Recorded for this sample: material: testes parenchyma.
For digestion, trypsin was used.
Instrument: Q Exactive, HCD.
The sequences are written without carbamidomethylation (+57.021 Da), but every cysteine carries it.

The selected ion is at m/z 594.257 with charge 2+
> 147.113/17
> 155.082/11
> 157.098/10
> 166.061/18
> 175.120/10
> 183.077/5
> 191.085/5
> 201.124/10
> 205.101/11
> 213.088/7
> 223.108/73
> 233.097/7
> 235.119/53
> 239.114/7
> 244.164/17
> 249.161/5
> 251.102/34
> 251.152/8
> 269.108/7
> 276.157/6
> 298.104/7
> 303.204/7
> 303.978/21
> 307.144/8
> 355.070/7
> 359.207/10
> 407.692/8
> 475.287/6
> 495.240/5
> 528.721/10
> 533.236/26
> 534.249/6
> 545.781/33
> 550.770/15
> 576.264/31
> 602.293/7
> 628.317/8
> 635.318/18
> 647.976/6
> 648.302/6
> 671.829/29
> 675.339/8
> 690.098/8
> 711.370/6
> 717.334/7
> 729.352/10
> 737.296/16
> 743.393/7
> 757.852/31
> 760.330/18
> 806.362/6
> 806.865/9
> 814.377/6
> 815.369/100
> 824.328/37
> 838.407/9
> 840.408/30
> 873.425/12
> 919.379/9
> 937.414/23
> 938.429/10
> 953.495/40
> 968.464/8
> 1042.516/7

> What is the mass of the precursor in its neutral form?
The expression (m/z − 1.00728) × 2 evaluates to 1186.499 Da.

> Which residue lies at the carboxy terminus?
K (lysine).

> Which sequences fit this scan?
1. SYLSGM(+15.99)PECK (confidence 99%)

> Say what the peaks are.
147.113 is y1, 223.108 is a2, 251.102 is b2, 307.144 is y2, 533.236 is y4, 737.296 is y6, 760.330 is y7-64, 824.328 is y7, 937.414 is y8

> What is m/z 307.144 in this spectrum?
At m/z 307.144 the ion is y2, which denotes the last 2 residues (CK), charge 1+.

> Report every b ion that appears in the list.
b2.